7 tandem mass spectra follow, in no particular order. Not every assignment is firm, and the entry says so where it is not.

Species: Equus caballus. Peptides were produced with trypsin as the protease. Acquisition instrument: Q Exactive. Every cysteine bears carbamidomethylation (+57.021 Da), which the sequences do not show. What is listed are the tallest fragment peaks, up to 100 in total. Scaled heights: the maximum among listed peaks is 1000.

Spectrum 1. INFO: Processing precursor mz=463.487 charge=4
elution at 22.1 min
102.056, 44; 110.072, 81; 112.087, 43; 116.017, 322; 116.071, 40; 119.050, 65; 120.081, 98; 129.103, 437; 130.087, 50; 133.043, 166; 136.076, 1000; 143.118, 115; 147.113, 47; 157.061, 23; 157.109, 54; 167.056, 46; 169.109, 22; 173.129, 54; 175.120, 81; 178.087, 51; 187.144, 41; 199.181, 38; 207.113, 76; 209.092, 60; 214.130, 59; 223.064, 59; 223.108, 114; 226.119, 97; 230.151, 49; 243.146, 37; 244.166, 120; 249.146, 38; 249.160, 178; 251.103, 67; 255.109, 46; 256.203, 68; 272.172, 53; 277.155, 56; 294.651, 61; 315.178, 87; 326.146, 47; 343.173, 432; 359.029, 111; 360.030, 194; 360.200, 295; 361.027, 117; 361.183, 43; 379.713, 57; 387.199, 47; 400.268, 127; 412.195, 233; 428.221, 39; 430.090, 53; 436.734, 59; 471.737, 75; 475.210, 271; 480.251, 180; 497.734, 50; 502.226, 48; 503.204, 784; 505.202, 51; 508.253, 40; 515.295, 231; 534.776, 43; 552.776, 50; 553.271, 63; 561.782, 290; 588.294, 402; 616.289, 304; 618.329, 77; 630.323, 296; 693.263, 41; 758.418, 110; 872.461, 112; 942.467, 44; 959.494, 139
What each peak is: immonium E (102.056) | immonium R-17 (112.087) | y1-18 (129.103) | y1-17 (130.087) | immonium C(cam) (133.043) | immonium Y (136.076) | y1 (147.113) | b2 (214.130) | internal YS-28 (223.108) | internal NK (243.146) | y2 (244.166) | y4-18^2 (249.146) | internal IY-28 (249.160) | internal YS (251.103) | internal IY (277.155) | a3 (315.178) | b3-17 (326.146) | b3 (343.173) | y6^2 (379.713) | y3 (400.268) | y7-17^2 (428.221) | y7^2 (436.734) | y8-17^2 (471.737) | a4 (475.210) | y8^2 (480.251) | b4 (503.204) | y4 (515.295) | y9-18^2 (552.776) | y9-17^2 (553.271) | y9^2 (561.782) | a5 (588.294) | b5 (616.289) | y10^2 (618.329) | y5 (630.323) | y6 (758.418) | y7 (872.461) | y8-17 (942.467) | y8 (959.494)
Interpretation: RGECIIYSNKDDRPK (confidence 99%)

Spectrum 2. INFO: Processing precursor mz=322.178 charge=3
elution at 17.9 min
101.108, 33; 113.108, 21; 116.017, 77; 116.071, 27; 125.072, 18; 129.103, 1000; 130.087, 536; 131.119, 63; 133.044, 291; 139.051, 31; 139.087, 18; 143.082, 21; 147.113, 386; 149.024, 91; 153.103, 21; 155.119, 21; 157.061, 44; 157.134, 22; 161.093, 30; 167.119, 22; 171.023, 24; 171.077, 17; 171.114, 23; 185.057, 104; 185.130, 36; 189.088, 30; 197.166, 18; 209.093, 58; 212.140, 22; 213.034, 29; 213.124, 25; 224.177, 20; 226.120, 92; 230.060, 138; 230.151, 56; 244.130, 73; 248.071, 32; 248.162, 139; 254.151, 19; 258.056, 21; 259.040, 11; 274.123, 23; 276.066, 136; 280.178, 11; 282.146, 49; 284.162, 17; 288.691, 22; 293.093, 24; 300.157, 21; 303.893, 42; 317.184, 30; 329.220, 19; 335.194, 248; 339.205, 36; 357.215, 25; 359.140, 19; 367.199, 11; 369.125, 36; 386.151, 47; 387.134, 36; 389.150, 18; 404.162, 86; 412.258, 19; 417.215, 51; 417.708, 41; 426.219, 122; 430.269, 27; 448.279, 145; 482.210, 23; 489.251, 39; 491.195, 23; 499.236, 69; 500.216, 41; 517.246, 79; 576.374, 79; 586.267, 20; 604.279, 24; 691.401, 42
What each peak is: immonium K (101.108) | y2-17^2 (116.071) | y1-18 (129.103) | y1-17 (130.087) | immonium C(cam) (133.044) | y1 (147.113) | y2-18 (230.151) | y2 (248.162) | b2 (274.123) | y5-17^2 (280.178) | y5^2 (288.691) | y3-18 (317.184) | internal KLS (329.220) | y3 (335.194) | internal DKL (357.215) | b3 (389.150) | internal CDK (404.162) | y7-18^2 (417.215) | y7-17^2 (417.708) | y7^2 (426.219) | y4-18 (430.269) | y4 (448.279) | a4 (489.251) | b4-18 (499.236) | b4-17 (500.216) | b4 (517.246) | y5 (576.374) | y6 (691.401)
Interpretation: ICDKLSTK (confidence 99%)

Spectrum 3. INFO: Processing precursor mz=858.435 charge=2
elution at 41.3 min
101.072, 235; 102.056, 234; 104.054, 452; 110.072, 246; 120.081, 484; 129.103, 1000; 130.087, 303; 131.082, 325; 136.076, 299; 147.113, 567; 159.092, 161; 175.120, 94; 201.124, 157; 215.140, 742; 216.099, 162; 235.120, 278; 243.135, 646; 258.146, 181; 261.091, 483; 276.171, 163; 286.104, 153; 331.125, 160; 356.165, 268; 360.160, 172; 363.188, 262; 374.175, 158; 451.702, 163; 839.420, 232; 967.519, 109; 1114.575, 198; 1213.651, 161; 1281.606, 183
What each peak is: a1 (102.056) | immonium M (104.054) | immonium F (120.081) | y1-18 (129.103) | y1-17 (130.087) | y1 (147.113) | internal IS (201.124) | a2 (215.140) | b2 (243.135) | y2-18 (258.146) | internal ME (261.091) | internal FK (276.171) | b3-18 (356.165) | internal MEV (360.160) | y3 (363.188) | b3 (374.175) | y7 (839.420) | y8 (967.519) | y9 (1114.575) | y10 (1213.651)
Interpretation: ELMEVFKFDTISEK (confidence 99%)

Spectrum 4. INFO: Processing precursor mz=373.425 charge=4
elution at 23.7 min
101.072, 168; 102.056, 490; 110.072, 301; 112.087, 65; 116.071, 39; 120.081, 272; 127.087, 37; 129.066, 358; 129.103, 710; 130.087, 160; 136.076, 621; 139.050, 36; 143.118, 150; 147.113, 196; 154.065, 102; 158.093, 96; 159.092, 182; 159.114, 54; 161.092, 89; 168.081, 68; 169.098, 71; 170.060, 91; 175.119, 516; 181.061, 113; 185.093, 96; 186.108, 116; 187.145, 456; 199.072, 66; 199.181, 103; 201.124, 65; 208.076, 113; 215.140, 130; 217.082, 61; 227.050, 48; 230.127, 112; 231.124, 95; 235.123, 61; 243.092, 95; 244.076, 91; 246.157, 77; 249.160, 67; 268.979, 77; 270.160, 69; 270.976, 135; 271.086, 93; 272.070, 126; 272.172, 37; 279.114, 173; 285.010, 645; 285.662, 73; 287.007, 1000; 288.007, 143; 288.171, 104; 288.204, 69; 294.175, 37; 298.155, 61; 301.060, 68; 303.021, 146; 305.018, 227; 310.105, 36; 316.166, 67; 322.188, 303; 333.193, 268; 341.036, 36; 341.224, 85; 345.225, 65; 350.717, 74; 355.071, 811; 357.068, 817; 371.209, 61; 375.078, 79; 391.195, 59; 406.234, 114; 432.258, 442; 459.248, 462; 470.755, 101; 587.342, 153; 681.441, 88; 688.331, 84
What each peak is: a1 (101.072) | immonium E (102.056) | immonium H (110.072) | immonium R-17 (112.087) | immonium F (120.081) | y1-17 (158.093) | y1 (175.119) | y3^2 (230.127) | b2-18 (271.086) | b2-17 (272.070) | y4-17^2 (285.662) | y4^2 (294.175) | y2 (322.188) | y5^2 (350.717) | y6-18^2 (406.234) | y3 (459.248) | y7-18^2 (470.755) | y4 (587.342)
Interpretation: QCEDEELKHFR (confidence 99%)

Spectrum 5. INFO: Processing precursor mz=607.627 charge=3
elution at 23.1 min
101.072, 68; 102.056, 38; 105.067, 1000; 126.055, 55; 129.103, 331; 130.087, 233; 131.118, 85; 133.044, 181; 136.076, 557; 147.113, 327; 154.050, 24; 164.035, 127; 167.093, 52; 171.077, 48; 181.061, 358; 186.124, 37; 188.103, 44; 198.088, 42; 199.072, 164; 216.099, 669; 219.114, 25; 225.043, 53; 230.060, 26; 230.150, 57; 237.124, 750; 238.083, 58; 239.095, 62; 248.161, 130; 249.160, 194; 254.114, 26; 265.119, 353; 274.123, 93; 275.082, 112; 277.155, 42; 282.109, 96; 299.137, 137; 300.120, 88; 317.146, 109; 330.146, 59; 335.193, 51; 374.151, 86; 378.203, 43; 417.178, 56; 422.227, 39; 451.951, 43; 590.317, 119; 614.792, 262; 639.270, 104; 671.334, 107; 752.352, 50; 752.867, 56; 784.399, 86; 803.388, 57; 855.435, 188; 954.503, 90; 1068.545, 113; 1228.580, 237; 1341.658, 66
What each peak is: immonium Q (101.072) | immonium E (102.056) | y1-18 (129.103) | y1-17 (130.087) | y1 (147.113) | a2 (188.103) | b2-18 (198.088) | b2-17 (199.072) | b2 (216.099) | y2-18 (230.150) | y2 (248.161) | y3 (335.193)
Interpretation: SQSEPSEQDGVLDLSTK picked at isotope +1 (confidence 80%)

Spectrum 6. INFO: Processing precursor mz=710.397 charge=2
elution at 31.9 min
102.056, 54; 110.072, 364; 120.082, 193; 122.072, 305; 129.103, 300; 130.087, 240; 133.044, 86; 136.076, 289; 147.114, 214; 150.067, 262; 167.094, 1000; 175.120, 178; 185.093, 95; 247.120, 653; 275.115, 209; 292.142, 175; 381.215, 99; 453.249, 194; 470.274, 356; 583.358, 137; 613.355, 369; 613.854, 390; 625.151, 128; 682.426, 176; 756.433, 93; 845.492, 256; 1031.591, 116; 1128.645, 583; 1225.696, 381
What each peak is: nothing assigned
Interpretation: not identified

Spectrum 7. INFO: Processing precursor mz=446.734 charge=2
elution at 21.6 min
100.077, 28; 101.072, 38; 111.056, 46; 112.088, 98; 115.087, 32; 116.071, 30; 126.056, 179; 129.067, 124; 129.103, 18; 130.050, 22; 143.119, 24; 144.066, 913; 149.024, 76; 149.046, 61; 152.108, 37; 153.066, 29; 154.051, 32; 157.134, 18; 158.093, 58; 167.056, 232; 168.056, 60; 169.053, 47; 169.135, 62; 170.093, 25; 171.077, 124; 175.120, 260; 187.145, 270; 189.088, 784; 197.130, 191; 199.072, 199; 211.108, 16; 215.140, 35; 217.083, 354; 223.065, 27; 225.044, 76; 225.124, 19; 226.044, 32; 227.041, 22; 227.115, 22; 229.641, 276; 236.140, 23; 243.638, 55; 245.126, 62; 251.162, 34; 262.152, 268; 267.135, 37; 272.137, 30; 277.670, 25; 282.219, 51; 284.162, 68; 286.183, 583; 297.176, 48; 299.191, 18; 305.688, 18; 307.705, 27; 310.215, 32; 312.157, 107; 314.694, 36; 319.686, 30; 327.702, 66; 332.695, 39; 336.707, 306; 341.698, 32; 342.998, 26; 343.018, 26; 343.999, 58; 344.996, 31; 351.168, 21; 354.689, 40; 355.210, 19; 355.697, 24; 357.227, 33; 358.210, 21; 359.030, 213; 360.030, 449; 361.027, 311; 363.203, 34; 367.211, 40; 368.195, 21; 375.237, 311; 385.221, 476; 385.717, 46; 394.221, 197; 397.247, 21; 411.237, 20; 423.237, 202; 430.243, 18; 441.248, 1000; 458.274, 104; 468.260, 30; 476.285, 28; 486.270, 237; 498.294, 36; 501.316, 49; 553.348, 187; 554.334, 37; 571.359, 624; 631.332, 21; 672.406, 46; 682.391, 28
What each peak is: nothing assigned
Interpretation: no confident match